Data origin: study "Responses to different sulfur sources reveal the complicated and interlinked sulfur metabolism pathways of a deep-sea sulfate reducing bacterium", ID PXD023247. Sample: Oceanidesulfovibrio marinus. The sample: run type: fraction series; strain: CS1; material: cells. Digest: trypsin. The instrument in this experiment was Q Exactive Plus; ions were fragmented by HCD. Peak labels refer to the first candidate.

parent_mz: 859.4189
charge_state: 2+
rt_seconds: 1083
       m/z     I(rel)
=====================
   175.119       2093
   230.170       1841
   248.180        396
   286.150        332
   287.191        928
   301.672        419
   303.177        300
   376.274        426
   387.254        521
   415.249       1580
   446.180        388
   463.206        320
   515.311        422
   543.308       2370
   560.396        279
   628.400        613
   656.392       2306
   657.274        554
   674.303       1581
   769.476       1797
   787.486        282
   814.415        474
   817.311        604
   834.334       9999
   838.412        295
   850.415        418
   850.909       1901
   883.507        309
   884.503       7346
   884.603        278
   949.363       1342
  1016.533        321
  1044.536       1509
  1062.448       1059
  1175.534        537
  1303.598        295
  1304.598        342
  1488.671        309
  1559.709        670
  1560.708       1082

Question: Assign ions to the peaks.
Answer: 175.12 [y1 +R]; 303.18 [y2 +Q]; 463.21 [y3 +C(cam)]; 674.30 [y5 +PN]; 834.33 [y6 +C(cam)]; 949.36 [y7 +N(deam)]; 1062.45 [y8 +L]; 1175.53 [y9 +I]; 1303.60 [y10 +Q]; 287.19 [b1 +(tmt)-G]; 415.25 [b2 +Q]; 543.31 [b3 +Q]; 656.39 [b4 +I]; 769.48 [b5 +L]; 884.50 [b6 +N(deam)]; 1044.54 [b7 +C(cam)]; 286.15 [y2-NH3]; 446.18 [y3-NH3]; 657.27 [y5-NH3]; 817.31 [y6-NH3]; 387.25 [a2]; 515.31 [a3]; 628.40 [a4]; 1016.53 [a7]; 850.42 [precursor-H2O^2]; 850.91 [precursor-NH3^2]; 230.17 [whole tag]; 1304.60 [y10 isotope]

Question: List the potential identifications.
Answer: (tmt)-GQQILN(deam)C(cam)PNC(cam)QR [very high, 99%]

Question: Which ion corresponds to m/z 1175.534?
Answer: m/z 1175.534 is labelled y9, which refers to the last 9 residues (ILNCPNCQR), charge 1+.

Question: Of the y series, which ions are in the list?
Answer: y1, y2, y3, y5, y6, y7, y8, y9 and y10.